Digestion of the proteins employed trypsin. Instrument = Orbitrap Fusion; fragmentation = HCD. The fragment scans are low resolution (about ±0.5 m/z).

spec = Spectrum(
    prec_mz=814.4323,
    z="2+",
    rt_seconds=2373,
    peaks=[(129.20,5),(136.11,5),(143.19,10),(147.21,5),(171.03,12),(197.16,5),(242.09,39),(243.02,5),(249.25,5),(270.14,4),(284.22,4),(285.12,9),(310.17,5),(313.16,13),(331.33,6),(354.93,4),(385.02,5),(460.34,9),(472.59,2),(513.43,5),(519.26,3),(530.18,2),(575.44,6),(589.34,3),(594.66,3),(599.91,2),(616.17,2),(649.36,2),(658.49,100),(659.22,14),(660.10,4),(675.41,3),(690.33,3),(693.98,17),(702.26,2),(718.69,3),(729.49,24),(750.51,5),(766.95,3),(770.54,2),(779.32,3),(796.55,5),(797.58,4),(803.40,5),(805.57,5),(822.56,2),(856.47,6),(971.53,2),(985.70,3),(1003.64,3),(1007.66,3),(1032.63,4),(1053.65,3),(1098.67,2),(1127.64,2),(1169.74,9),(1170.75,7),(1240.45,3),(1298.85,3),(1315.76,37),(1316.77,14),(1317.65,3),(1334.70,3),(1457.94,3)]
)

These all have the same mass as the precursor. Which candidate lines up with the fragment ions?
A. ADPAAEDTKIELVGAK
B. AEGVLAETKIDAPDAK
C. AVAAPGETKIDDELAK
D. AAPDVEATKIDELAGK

Option C.

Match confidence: 0.99
Matched peaks:
mz,ion
129.20,y1-H2O
143.19,a2
147.21,y1
171.03,b2
242.09,b3
285.12,a4
313.16,b4
331.33,y3
460.34,y4
575.44,y5
658.49,y12++
690.33,y6
693.98,y13++
729.49,y14++
803.40,y7
805.57,prec-H2O++
1032.63,y9
1053.65,b11
1298.85,y12-NH3
1315.76,y12
1316.77,y12 13C
1457.94,y14